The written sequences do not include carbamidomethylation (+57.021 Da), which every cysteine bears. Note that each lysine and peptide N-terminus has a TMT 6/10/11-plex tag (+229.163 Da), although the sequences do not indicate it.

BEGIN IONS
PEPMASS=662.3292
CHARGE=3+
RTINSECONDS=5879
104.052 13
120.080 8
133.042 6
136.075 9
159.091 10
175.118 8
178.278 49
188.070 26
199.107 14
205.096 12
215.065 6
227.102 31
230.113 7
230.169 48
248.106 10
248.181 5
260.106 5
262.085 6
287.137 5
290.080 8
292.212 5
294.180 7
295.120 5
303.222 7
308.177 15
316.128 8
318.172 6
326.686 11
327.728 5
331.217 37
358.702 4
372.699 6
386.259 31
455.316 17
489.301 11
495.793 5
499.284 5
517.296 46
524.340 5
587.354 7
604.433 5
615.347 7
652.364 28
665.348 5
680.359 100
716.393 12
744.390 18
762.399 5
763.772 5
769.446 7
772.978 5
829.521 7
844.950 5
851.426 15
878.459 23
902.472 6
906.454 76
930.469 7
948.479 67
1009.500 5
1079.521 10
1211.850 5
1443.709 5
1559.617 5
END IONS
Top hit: TWYPEMPKCEW
ID confidence: near certain, 99%
Modified residues: only the fixed ones
Molecular formula: C87[13C]8H135N17[15N]2O23S2
Bonds covered: 7 of 10
From protein: Complement component 4 binding protein alpha (LOC100855476, A0A8C0YYV5)
Protein positions: 539-549
Precursor neutral mass: 1983.966 Da
Explained peaks: {"104.052": "Imm-M", "133.042": "Imm-C(cam)", "136.075": "Imm-Y", "159.091": "Imm-W", "199.107": "int. PE-28", "205.096": "y1", "227.102": "int. PE", "230.169": "tag ion", "262.085": "int. CE-28", "290.080": "int. CE", "303.222": "a1", "316.128": "y2-18", "331.217": "b1", "455.316": "int. PK", "489.301": "a2", "499.284": "b2-18", "517.296": "b2", "615.347": "int. PKC", "652.364": "a3", "680.359": "b3", "744.390": "int. PKCE", "851.426": "y4", "878.459": "a5", "906.454": "b5", "930.469": "y5-18", "948.479": "y5", "1079.521": "y6"}

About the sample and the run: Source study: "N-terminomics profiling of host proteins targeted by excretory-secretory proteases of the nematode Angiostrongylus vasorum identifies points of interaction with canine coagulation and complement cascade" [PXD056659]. The study's record names Canis lupus familiaris and Angiostrongylus vasorum. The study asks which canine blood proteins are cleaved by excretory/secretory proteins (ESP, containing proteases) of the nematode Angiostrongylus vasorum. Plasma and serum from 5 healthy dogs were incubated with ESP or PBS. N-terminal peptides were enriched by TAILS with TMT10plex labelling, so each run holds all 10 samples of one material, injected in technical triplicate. Experimental condition: material: serum; health: healthy; tmt channels: Angiostrongylus vasorum ESP-treated and PBS control, 5 dogs each; extract: post-polymer N-terminal peptides (TAILS). Protease used: trypsin. Measured on Orbitrap Fusion Lumos (HCD).